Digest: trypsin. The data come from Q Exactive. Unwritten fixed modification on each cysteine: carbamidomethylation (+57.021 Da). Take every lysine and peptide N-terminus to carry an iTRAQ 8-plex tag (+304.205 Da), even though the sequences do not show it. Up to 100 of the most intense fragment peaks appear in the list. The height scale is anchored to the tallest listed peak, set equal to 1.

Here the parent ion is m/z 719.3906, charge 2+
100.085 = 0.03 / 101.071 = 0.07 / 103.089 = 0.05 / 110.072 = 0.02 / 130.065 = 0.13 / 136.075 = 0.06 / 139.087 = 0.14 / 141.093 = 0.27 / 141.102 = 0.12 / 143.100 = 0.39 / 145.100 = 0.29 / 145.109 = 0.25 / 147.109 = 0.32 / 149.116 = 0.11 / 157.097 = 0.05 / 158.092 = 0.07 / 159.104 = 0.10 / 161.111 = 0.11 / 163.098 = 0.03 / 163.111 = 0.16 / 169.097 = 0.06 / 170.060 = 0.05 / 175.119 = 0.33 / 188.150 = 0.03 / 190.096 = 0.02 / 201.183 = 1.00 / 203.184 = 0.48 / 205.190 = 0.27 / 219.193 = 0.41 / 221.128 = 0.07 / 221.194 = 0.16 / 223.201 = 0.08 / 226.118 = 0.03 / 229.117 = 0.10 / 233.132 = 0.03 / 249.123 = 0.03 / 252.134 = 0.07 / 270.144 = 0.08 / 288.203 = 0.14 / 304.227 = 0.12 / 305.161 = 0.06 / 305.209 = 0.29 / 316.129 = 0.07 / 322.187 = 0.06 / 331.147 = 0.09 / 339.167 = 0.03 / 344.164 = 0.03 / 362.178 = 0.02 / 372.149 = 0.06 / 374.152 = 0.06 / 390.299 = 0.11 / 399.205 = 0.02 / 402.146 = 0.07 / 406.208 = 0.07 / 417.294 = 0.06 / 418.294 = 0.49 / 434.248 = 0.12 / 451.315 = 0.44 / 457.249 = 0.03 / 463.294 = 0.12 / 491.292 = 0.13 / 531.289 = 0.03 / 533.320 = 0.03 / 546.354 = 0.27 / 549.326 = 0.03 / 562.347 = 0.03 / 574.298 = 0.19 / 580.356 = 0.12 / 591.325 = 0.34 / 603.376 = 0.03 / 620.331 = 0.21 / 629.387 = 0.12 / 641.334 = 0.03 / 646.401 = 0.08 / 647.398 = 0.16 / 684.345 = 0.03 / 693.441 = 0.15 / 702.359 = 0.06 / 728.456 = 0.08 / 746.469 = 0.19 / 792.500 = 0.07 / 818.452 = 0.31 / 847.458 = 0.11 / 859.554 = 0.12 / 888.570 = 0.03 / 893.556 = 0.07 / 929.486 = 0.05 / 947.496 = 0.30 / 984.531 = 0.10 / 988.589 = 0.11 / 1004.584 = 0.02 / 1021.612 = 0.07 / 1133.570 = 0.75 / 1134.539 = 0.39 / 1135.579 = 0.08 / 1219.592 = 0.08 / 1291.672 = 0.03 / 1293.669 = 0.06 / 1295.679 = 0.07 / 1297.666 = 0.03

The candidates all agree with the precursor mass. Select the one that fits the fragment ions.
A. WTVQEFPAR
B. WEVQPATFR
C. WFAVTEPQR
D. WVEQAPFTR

Pick B, WEVQPATFR. Count of matched b and y ions: 3 for A, 8 for B, 3 for C and 5 for D.

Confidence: 98%
Peak annotations: 101.07: immonium Q, 158.09: y1-NH3, 175.12: y1, 305.16: y2-NH3, 322.19: y2, 406.21: y3-NH3, 463.29: a1, 491.29: b1, 574.30: y5-NH3, 591.33: y5, 620.33: b2, 702.36: y6-NH3, 818.45: y7, 847.46: b4, 929.49: y8-H2O, 947.50: y8